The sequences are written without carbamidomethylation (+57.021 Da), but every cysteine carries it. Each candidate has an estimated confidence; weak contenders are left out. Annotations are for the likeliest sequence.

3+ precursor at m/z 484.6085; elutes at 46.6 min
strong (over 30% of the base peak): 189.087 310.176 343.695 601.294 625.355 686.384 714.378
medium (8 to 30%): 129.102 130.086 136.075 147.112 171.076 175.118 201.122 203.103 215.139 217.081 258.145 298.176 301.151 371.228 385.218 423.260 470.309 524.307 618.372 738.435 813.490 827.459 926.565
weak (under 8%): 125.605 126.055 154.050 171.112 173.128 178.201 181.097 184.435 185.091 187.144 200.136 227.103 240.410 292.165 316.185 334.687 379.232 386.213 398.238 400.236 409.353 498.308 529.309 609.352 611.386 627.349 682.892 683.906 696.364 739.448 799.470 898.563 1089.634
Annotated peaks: [(147.11, "y1"), (310.18, "y2"), (423.26, "y3"), (524.31, "y4"), (625.36, "y5"), (738.44, "y6"), (618.37, "y10^2"), (682.89, "y11^2"), (217.08, "b2"), (601.29, "b5"), (301.15, "b5^2"), (714.38, "b6"), (827.46, "b7"), (129.10, "y1-H2O"), (130.09, "y1-NH3"), (292.17, "y2-H2O"), (696.36, "b6-H2O"), (189.09, "a2"), (686.38, "a6"), (799.47, "a7"), (185.09, "TT-H2O internal"), (187.14, "IT-CO internal"), (203.10, "TT internal"), (215.14, "IT internal"), (298.18, "ITT-H2O internal"), (316.19, "ITT internal"), (385.22, "LRD internal"), (136.08, "imm. Y")]
Best candidate: SELRDIITTLYK
Estimated confidence: confident
Mods: none; Formula: C65H110N16O21; Monoisotopic mass: 1450.8031 Da; Mass error: +0.4 ppm; Intensity explained: 73%; Cleavages seen: 9 of 11; Source protein: Nucleolar protein 9 (NOP9, P47077); Observed mass: 1450.804 Da; Order taken from the database: L3-D5

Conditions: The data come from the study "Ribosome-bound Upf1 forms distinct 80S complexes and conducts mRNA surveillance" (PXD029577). The specimen is from Saccharomyces cerevisiae. Enzyme: trypsin.